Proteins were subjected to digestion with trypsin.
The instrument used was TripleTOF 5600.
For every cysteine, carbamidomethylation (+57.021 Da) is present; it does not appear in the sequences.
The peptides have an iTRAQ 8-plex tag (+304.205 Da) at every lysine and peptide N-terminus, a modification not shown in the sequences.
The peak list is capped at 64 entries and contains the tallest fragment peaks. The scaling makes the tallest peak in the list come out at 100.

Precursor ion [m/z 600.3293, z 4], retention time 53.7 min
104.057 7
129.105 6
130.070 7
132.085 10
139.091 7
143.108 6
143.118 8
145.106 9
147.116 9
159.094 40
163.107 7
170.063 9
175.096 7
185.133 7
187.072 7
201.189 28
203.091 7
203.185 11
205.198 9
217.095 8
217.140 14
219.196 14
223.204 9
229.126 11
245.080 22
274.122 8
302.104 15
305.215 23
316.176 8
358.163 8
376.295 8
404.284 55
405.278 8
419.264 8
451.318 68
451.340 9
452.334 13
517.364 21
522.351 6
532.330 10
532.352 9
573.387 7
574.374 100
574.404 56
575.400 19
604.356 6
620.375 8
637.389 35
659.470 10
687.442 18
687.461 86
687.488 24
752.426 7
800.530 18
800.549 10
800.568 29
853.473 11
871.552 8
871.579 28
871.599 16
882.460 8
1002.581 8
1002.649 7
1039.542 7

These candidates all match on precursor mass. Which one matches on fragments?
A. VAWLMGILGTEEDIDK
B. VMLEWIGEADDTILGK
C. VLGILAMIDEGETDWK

C, sequence VLGILAMIDEGETDWK. Matching the b and y ions to the spectrum gives 2 for A, 2 for B and 11 for C.

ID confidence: firm, 99%
Peak labels:
451.318: y1
637.389: y2
752.426: y3
853.473: y4
1039.542: y6
404.284: b1
517.364: b2
687.461: b4
800.549: b5
871.599: b6
1002.649: b7
620.375: y2-NH3
358.163: int. IDE
159.094: immonium W
305.215: tag ion